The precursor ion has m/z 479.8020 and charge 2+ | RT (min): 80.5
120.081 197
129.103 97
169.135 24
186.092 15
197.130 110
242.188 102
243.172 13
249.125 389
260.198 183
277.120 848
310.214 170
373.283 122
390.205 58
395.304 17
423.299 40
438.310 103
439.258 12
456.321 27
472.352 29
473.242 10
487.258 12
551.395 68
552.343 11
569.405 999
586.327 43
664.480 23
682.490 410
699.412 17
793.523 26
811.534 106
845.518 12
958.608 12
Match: FEIPVIKI [99%]
PTMs: none; Theoretical neutral mass: 957.5899 Da; Matched intensity: 93%; Backbone bonds with an ion: 6 of 7; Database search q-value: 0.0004; From protein: Antiviral innate immune response receptor RIG-I (RIGI, O95786); Protein positions: 882-889; Protein's organism: Homo sapiens; Observed mass: 957.589 Da
What each peak is:
  569.41 y5
  277.12 b2
  682.49 y6
  249.13 a2
  120.08 immonium F
  260.20 y2
  310.21 internal IPV
  373.28 y3
  197.13 internal PV
  811.53 y7
  438.31 internal PVIK
  242.19 y2-H2O
  390.21 b3
  586.33 b5
  423.30 internal IPVI
  472.35 y4
  793.52 y7-H2O
  169.14 internal PV-CO
  699.41 b6
  243.17 y2-NH3
  439.26 internal EIPV
  958.61 precursor
  487.26 b4

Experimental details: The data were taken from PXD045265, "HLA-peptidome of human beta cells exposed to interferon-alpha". Species of origin: Homo sapiens. Sample conditions: strain: ECN90 beta-cell line; material: pancreatic beta cells; treatment: interferon-alpha; fraction: even HPLC fractions pool. Enzyme field: none; sample not digested. Measurements were performed with Q Exactive HF as the instrument.